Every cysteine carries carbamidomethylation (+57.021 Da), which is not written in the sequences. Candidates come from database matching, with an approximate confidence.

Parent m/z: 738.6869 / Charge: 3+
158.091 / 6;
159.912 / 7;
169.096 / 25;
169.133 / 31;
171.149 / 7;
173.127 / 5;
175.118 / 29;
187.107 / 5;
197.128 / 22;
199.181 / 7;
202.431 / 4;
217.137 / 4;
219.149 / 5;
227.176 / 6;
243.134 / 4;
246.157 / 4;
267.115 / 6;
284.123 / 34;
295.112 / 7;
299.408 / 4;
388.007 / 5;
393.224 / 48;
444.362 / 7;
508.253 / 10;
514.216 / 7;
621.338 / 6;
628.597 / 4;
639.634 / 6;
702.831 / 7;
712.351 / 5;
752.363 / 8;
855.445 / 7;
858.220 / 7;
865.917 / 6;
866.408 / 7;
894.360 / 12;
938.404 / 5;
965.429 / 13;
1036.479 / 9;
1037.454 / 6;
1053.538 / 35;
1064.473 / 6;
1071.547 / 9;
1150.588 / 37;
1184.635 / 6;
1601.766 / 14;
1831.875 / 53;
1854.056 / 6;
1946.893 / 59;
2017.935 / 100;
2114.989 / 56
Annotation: none
Top candidate: no reliable match

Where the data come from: The sample was sourced from Homo sapiens. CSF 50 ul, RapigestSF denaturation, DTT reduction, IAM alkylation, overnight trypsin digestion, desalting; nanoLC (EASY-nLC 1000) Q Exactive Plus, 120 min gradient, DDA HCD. The sample: material: cerebrospinal fluid. Protease: trypsin. Peaks come from MaxQuant's processed lists, in which most multiply charged fragments are given as 1+.